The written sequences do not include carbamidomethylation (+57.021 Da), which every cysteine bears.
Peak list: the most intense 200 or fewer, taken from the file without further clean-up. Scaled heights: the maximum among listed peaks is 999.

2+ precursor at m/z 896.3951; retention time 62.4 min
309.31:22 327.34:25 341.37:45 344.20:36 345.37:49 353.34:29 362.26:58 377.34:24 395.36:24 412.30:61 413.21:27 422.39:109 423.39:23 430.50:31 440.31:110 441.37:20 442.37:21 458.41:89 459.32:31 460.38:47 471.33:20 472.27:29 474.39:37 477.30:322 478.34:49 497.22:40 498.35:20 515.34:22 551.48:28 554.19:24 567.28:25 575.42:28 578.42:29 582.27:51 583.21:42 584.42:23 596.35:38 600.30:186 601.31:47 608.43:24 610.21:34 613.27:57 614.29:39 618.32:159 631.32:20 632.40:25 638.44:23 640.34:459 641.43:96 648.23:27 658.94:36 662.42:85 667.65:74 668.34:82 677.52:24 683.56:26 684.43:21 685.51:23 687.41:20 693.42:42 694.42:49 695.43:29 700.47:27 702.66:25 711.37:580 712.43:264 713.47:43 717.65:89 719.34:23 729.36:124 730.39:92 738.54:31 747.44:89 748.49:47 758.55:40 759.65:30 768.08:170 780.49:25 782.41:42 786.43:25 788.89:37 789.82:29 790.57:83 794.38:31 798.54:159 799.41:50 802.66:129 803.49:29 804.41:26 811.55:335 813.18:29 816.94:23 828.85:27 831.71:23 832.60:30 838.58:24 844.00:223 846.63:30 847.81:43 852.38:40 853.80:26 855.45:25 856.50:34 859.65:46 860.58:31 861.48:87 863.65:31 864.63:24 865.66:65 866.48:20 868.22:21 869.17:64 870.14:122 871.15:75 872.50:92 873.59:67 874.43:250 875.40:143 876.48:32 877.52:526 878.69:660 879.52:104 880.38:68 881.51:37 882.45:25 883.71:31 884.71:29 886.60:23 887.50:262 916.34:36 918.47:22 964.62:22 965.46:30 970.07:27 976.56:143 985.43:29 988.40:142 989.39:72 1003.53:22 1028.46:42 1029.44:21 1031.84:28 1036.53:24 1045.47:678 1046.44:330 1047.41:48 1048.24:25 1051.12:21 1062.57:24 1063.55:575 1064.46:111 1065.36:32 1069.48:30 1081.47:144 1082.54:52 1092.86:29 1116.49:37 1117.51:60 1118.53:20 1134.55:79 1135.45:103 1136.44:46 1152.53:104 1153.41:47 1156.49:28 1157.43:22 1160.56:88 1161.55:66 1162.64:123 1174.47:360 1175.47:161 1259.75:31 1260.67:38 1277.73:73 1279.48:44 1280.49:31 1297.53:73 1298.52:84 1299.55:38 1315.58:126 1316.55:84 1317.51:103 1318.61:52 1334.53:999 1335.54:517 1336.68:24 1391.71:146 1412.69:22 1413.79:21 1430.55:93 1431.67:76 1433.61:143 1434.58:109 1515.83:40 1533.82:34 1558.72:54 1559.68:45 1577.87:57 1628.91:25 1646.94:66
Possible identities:
1. GLSTVCEGNYAYDQSK (confidence 99%)
Modifications: only the fixed ones
Mass error: -1.4 ppm
Intensity explained: 57%
Observed mass: 1790.776 Da
Residues whose order the peaks leave open: G1-L2, S15-K16
Annotation:
344.20 y3-H2O
362.26 y3
440.31 b5-H2O
441.37 b5-H2O 13C
458.41 b5
477.30 y4
478.34 y4 13C
600.30 b6-H2O
601.31 b6-H2O 13C
618.32 b6
640.34 y5
641.43 y5 13C
711.37 y6
712.43 y6 13C
717.65 y12(2+)
719.34 a7
729.36 b7-H2O
747.44 b7
748.49 b7 13C
768.08 y13(2+)
786.43 b8-H2O
811.55 y14(2+)
874.43 y7
875.40 y7 13C
887.50 prec-H2O(2+)
918.47 b9
988.40 y8
989.39 y8 13C
1028.46 y9-NH3
1029.44 y9-NH3 13C
1045.47 y9
1046.44 y9 13C
1063.55 b10-H2O
1081.47 b10
1082.54 b10 13C
1134.55 b11-H2O
1135.45 b11-NH3
1136.44 b11-NH3 13C
1152.53 b11
1153.41 b11 13C
1156.49 y10-H2O
1174.47 y10
1175.47 y10 13C
1297.53 b12-H2O
1298.52 b12-NH3
1299.55 b12-NH3 13C
1315.58 b12
1317.51 y11-NH3
1318.61 y11-NH3 13C
1334.53 y11
1335.54 y11 13C
1412.69 b13-H2O
1413.79 b13-H2O 13C
1430.55 b13
1431.67 b13 13C
1433.61 y12
1434.58 y12 13C
1558.72 b14
1559.68 b14 13C

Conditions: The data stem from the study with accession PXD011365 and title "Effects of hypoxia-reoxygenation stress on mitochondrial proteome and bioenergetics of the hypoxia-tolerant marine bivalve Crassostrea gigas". The sample is from Magallana gigas. Recorded for this sample: material: gill mitochondria; extract: phosphoprotein-enriched mitochondrial proteins. Peptides were produced with trypsin as the protease. Fragmented using CID. Fragments were measured at unit resolution, so match them within 0.5 m/z.